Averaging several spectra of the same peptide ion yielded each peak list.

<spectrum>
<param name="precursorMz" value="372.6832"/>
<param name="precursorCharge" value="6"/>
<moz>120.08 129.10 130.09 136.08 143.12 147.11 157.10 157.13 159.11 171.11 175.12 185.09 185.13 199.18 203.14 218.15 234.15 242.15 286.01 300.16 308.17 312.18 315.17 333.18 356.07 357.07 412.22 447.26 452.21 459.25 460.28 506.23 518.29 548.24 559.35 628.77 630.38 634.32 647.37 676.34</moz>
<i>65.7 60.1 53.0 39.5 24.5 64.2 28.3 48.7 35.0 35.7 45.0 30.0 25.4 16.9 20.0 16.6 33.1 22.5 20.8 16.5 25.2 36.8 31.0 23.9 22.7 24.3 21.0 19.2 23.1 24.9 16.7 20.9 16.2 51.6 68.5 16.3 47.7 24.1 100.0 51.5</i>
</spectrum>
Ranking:
1) AVHN[Deamidated]GLTAIPDAHHYYHGEK | 90%
Share of listed intensity explained: 31%
From protein: Glycerol dehydrogenase (gldA, P0A9S5)
Location: 255-274
Protein's organism: Escherichia coli
Residues the ladder does not order: A1-V2, N4-P10, D11-H17, G18-E19
Identified fragments:
129.10 → y1-H2O
130.09 → y1-NH3
136.08 → immonium Y
143.12 → a2
147.11 → y1
171.11 → b2
308.17 → b3
315.17 → y3-H2O
333.18 → y3
628.77 → y10^2+
676.34 → b7-H2O

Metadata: The sample comes from Escherichia coli. Acquired with HCD fragmentation.